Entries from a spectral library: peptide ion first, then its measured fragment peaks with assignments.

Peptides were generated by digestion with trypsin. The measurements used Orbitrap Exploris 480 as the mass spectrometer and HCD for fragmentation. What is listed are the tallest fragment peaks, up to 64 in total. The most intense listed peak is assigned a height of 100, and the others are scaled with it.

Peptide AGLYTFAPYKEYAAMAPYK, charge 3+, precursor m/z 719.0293
{110.072, 14%};
{120.082, 17%} "Imm-F";
{129.103, 100%} "y1-H2O";
{136.077, 73%} "Imm-Y";
{143.119, 11%};
{147.114, 21%} "y1";
{157.135, 8%};
{185.129, 8%};
{197.129, 9%};
{233.131, 16%} "internal PY-CO";
{242.152, 30%} "b3";
{247.110, 9%} "internal YT-H2O";
{249.126, 11%} "internal TF";
{249.162, 11%};
{261.126, 11%} "internal PY";
{265.121, 7%} "internal YT";
{377.223, 9%};
{389.218, 21%} "y3-H2O";
{394.179, 10%};
{407.231, 56%} "y3";
{478.268, 23%} "y4";
{518.262, 9%} "internal PYKE";
{586.298, 10%} "y10²⁺";
{609.314, 12%} "y5";
{637.620, 41%};
{638.636, 7%};
{642.346, 10%};
{667.836, 9%} "y11²⁺";
{680.348, 21%} "y6";
{710.349, 10%};
{711.367, 9%};
{716.354, 53%} "y12²⁺";
{751.381, 23%} "y7";
{751.862, 25%};
{752.371, 43%} "internal PYKEYA";
{759.417, 8%};
{759.755, 13%};
{790.366, 12%};
{823.385, 33%};
{825.411, 19%} "y14²⁺";
{837.437, 8%};
{861.080, 17%};
{866.935, 9%} "y15-H2O²⁺";
{867.174, 13%};
{867.436, 15%} "y15-H2O²⁺ 13C";
{867.691, 10%};
{875.936, 32%} "y15²⁺";
{898.411, 12%};
{904.095, 24%};
{914.451, 19%} "y8";
{916.416, 8%};
{935.512, 8%};
{947.439, 10%};
{954.451, 9%};
{956.437, 8%};
{957.467, 21%} "y16²⁺";
{957.963, 38%} "y16²⁺ 13C";
{1025.480, 18%} "y9-H2O";
{1043.499, 27%} "y9";
{1044.488, 14%};
{1082.605, 10%};
{1171.587, 13%} "y10";
{1431.744, 18%};
{1432.713, 16%}
Match probability: 99%

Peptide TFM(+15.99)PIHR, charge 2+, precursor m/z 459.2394
{101.071, 3%};
{110.072, 26%} "Imm-H";
{120.081, 6%} "Imm-F";
{129.103, 21%};
{130.087, 3%};
{147.114, 3%};
{166.062, 4%};
{175.120, 13%} "y1";
{184.109, 5%};
{195.089, 5%};
{200.140, 6%};
{204.136, 6%};
{209.093, 12%};
{209.141, 3%};
{214.087, 7%};
{214.120, 3%};
{221.130, 54%} "a2";
{225.135, 4%};
{226.120, 5%};
{235.120, 13%};
{236.140, 5%};
{249.125, 16%} "b2";
{261.661, 4%} "y4²⁺";
{303.181, 11%} "y5-CH4SO²⁺";
{312.179, 6%} "y2";
{332.162, 4%} "b3-CH4SO";
{335.181, 13%} "y5²⁺";
{341.195, 11%};
{345.689, 3%};
{353.687, 5%};
{366.179, 3%};
{373.198, 3%};
{382.197, 5%};
{396.161, 5%} "b3";
{408.715, 5%} "y6²⁺";
{423.199, 3%};
{425.265, 3%} "y3";
{427.239, 16%} "parent-CH4SO²⁺";
{438.741, 4%};
{448.233, 4%};
{456.222, 8%};
{477.259, 11%};
{489.265, 3%};
{499.939, 4%};
{505.293, 4%} "y4-NH3";
{508.769, 5%};
{517.775, 9%};
{522.317, 100%} "y4";
{532.289, 6%};
{560.259, 3%};
{569.307, 9%};
{574.315, 3%};
{578.321, 3%};
{579.318, 4%};
{605.355, 29%} "y5-CH4SO";
{618.330, 5%};
{631.339, 3%};
{669.353, 33%} "y5";
{680.872, 3%};
{694.360, 3%};
{706.365, 4%};
{745.388, 3%};
{763.389, 18%};
{876.482, 4%}
Match probability: 99%

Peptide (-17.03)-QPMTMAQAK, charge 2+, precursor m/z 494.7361
{102.056, 13%};
{104.054, 40%} "Imm-M";
{110.072, 26%};
{112.077, 14%};
{115.087, 15%};
{116.071, 12%};
{120.081, 45%};
{129.103, 90%} "y1-H2O";
{130.087, 27%} "y1-NH3";
{136.077, 31%};
{141.103, 69%};
{143.119, 22%};
{147.113, 45%} "y1";
{158.093, 14%};
{159.093, 18%};
{169.098, 92%};
{175.119, 70%};
{181.098, 17%} "a2";
{185.166, 28%};
{205.102, 18%};
{209.093, 23%} "b2";
{215.116, 31%};
{217.138, 20%};
{218.151, 20%} "y2";
{234.125, 21%};
{235.146, 17%};
{263.140, 13%};
{275.209, 55%};
{300.139, 27%};
{329.187, 12%} "y3-NH3";
{340.135, 21%} "b3";
{378.178, 20%};
{379.211, 64%};
{390.239, 18%};
{413.224, 28%};
{417.251, 46%} "y4";
{422.270, 12%};
{423.174, 15%} "b4-H2O";
{430.213, 12%} "y8-H2O²⁺";
{441.183, 18%} "b4";
{459.239, 18%};
{477.248, 20%};
{485.767, 12%};
{512.803, 12%};
{544.268, 19%};
{545.273, 20%};
{546.257, 23%};
{548.289, 41%} "y5";
{576.318, 38%};
{648.872, 13%};
{649.338, 53%} "y6";
{657.331, 17%};
{659.347, 14%};
{684.379, 51%};
{689.399, 45%};
{723.422, 14%};
{724.431, 18%};
{728.350, 12%};
{775.411, 36%};
{776.403, 14%};
{780.376, 16%} "y7";
{820.443, 76%};
{822.487, 18%};
{891.481, 100%}
Match probability: 99%

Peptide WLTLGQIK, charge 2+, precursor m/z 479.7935
{120.082, 4%};
{129.103, 9%} "y1-H2O";
{130.066, 15%};
{130.088, 3%} "y1-NH3";
{132.082, 11%};
{143.119, 4%};
{147.114, 8%} "y1";
{156.722, 3%};
{159.093, 45%} "Imm-W";
{159.108, 4%};
{161.093, 6%};
{170.061, 32%};
{175.121, 8%};
{185.130, 3%};
{186.090, 5%} "internal GQ";
{187.088, 7%};
{187.146, 5%} "internal LT-CO";
{189.088, 4%};
{200.144, 15%};
{213.161, 4%};
{215.141, 7%} "internal LT";
{217.083, 12%};
{227.156, 8%};
{245.078, 16%};
{255.150, 39%};
{260.200, 9%} "y2";
{272.178, 63%} "a2";
{283.145, 6%};
{284.162, 8%};
{299.179, 5%};
{299.506, 3%};
{300.173, 11%} "b2";
{340.168, 4%};
{344.147, 5%};
{359.242, 5%};
{382.206, 3%};
{383.211, 3%} "b3-H2O";
{384.198, 5%};
{396.739, 4%};
{400.223, 10%} "internal TLGQ";
{401.290, 5%};
{445.278, 26%} "y4";
{457.277, 3%};
{462.274, 14%};
{471.282, 11%} "parent-NH3²⁺";
{472.327, 13%};
{495.298, 4%};
{500.358, 9%};
{501.362, 11%};
{513.307, 4%};
{558.364, 27%} "y5";
{585.412, 13%};
{613.443, 8%};
{614.446, 18%};
{656.450, 20%};
{659.413, 100%} "y6";
{712.507, 4%};
{713.515, 10%};
{732.444, 3%};
{754.487, 6%} "y7-H2O";
{769.529, 13%};
{770.546, 5%};
{772.496, 42%} "y7";
{812.777, 4%}
Match probability: 99%

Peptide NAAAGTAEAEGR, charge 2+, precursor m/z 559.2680
{110.072, 5%};
{115.087, 6%};
{128.083, 4%};
{129.103, 13%};
{141.067, 10%};
{145.100, 5%} "internal TA-CO";
{147.114, 7%};
{155.084, 4%} "internal TA-H2O";
{158.093, 47%} "a2";
{169.062, 4%} "b2-NH3";
{173.093, 6%} "internal TA";
{175.120, 31%} "y1";
{186.088, 70%} "b2";
{187.111, 4%};
{198.088, 5%};
{212.104, 5%};
{224.811, 3%};
{229.130, 8%} "a3";
{232.142, 11%} "y2";
{239.115, 5%} "b3-H2O";
{240.099, 14%} "b3-NH3";
{254.152, 7%};
{257.126, 60%} "b3";
{257.158, 6%};
{269.111, 5%};
{328.165, 9%} "b4";
{340.170, 4%};
{358.172, 4%} "y7-H2O²⁺";
{380.190, 8%};
{385.138, 4%};
{391.210, 9%};
{422.195, 4%};
{432.224, 13%} "y4";
{457.724, 5%} "y10-H2O²⁺";
{489.589, 4%};
{495.305, 18%};
{499.219, 8%};
{507.244, 5%};
{524.216, 7%};
{531.257, 6%};
{541.242, 14%};
{542.219, 20%};
{549.787, 5%};
{550.282, 9%};
{550.774, 5%};
{561.265, 13%} "y5";
{632.301, 30%} "y6";
{733.352, 21%} "y7";
{747.335, 5%};
{759.360, 16%};
{772.364, 7%} "y8-H2O";
{773.356, 4%} "y8-NH3";
{790.373, 100%} "y8";
{843.411, 8%} "y9-H2O";
{844.427, 7%};
{846.403, 13%};
{860.433, 5%};
{861.413, 100%} "y9";
{914.450, 4%};
{932.448, 68%} "y10";
{945.471, 4%};
{1013.473, 13%}
Match probability: 99%